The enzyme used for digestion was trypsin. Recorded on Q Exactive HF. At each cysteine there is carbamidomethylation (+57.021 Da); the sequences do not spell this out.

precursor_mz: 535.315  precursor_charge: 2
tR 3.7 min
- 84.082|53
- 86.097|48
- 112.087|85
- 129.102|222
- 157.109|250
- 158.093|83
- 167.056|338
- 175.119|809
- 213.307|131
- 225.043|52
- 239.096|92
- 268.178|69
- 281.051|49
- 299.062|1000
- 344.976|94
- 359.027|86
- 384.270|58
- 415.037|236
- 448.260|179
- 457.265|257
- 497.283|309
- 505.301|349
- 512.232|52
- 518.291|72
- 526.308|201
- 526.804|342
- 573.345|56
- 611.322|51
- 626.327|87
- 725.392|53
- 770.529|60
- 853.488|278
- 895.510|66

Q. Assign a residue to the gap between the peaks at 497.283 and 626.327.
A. The interval measures 129.044 and matches glutamate (E), residue mass 129.043.

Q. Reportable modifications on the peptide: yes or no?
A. Modifications to report: none.

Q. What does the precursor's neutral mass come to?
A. 1068.615 Da, calculated as (m/z − 1.00728) × 2.

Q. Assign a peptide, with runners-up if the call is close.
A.
* RKPDELRR [0.90]

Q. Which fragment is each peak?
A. 175.12: y(1)+, 573.35: y(4)+, 457.27: y(7)++, 497.28: b(4)+, 626.33: b(5)+, 895.51: b(7)+, 448.26: b(7)++, 157.11: y(1)-H2O+, 158.09: y(1)-NH3+, 268.18: b(2)-NH3+, 526.31: precursor-H2O++, 526.80: precursor-NH3++, 84.08: imm. K-NH3, 86.10: imm. L/I, 112.09: imm. R-NH3

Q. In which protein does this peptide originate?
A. Ribonuclease PH (rph, A0A1I7NTC7, Hyphomicrobium facile), residues 6 to 13; the same sequence is also encoded elsewhere (other genes: 1).

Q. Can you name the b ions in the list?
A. b4, b5 and b7.